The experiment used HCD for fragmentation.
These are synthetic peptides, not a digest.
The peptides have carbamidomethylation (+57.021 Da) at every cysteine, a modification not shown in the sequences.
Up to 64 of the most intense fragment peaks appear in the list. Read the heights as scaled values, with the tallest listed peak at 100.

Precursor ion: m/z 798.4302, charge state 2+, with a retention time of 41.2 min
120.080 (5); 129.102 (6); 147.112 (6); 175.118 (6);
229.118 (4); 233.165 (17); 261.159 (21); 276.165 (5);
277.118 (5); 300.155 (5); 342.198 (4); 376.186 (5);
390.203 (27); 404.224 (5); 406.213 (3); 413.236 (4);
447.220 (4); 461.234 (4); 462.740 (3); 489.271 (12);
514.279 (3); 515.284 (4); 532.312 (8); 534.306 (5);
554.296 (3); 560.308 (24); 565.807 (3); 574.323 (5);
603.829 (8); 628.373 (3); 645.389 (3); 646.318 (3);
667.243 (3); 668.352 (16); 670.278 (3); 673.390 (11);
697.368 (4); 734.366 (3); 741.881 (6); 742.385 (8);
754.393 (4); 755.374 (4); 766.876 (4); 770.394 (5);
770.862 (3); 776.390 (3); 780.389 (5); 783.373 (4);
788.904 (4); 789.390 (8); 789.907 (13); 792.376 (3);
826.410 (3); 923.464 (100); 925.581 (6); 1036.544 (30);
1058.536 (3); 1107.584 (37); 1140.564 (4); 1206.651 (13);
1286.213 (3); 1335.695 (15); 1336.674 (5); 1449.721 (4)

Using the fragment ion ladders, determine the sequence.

The precursor ion (m/z 798.4302, charge 2+) has a neutral mass of 1594.846 Da.

Stepping through the y ions from the C-terminus, beginning from water plus a proton (19.018):
y1 147.112: +128.094 = K
y3 406.213: +259.101 = possibly C(+57.02) + V, or M + Q
y4 534.306: +128.093 = K
y5 697.368: +163.062 = Y
y6 826.410: +129.042 = E
y7 923.464: +97.054 = P
y8 1036.544: +113.080 = L/I
y9 1107.584: +71.040 = A
y10 1206.651: +99.067 = V
y11 1335.695: +129.044 = E
How far from the last y ion to MH+? 260.16 = possibly F + L/I

Take a proton (1.007) as the start and read the b series from the N-terminus:
b2 261.159: +260.152 = possibly F + L/I
b3 390.203: +129.044 = E
b4 489.271: +99.068 = V
b5 560.308: +71.037 = A
b6 673.390: +113.082 = L/I

These singly charged ions give only part of the sequence: [260.152 Da]EVALPEYK[259.101 Da]K. Any L could be I.

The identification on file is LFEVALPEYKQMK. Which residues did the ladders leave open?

Gap 260.152 -> LF (260.152)
Gap 259.101 -> QM (259.099)
Its calculated mass is 1594.843 Da, and the precursor gives 1594.846.

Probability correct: 99%
Peaks accounted for:
| m/z | ion |
|---|---|
| 120.08 | imm(F) |
| 129.10 | y1-H2O |
| 147.11 | y1 |
| 229.12 | EV internal |
| 233.17 | a2 |
| 261.16 | b2 |
| 277.12 | FE internal |
| 300.16 | EVA internal |
| 376.19 | FEV internal |
| 390.20 | b3 |
| 406.21 | y3 |
| 413.24 | EVAL internal |
| 447.22 | FEVA internal |
| 489.27 | b4 |
| 532.31 | a5 |
| 534.31 | y4 |
| 554.30 | y9 2+ |
| 560.31 | b5 |
| 603.83 | y10 2+ |
| 646.32 | PEYKQ internal |
| 668.35 | y11 2+ |
| 673.39 | b6 |
| 697.37 | y5 |
| 741.88 | y12 2+ |
| 742.39 | y12 2+ iso1 |
| 789.91 | precursor-NH3 2+ |
| 826.41 | y6 |
| 923.46 | y7 |
| 1036.54 | y8 |
| 1107.58 | y9 |
| 1206.65 | y10 |
| 1335.70 | y11 |